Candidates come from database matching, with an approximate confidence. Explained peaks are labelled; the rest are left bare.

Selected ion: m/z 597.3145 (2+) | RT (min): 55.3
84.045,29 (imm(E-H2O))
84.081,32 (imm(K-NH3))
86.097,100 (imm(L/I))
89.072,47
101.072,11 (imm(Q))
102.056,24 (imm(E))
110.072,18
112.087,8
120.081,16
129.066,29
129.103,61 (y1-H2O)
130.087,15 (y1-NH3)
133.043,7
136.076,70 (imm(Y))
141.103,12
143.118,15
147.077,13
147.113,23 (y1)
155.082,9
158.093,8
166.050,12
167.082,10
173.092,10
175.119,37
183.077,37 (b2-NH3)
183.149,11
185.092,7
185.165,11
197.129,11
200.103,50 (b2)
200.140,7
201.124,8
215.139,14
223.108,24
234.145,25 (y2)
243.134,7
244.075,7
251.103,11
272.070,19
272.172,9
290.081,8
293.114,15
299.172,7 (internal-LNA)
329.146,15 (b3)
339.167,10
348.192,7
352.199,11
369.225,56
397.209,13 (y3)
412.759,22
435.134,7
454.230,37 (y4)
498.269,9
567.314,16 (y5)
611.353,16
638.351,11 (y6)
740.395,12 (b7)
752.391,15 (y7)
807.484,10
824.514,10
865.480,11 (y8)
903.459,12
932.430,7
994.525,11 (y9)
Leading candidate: AQELNALGYSK
Confidence: confident
Mass error: +4.7 ppm | Matched intensity: 51% | Bond coverage: 9 of 10 | Neutral mass: 1192.614 Da | Order not shown by the fragments: A1-Q2

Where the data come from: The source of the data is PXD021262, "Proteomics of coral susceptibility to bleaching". The sample: organism: Montipora capitata; material: coral tissue and skeletal matrix. For digestion, trypsin was used. Peptides were fragmented with HCD and the spectra were recorded on Q Exactive.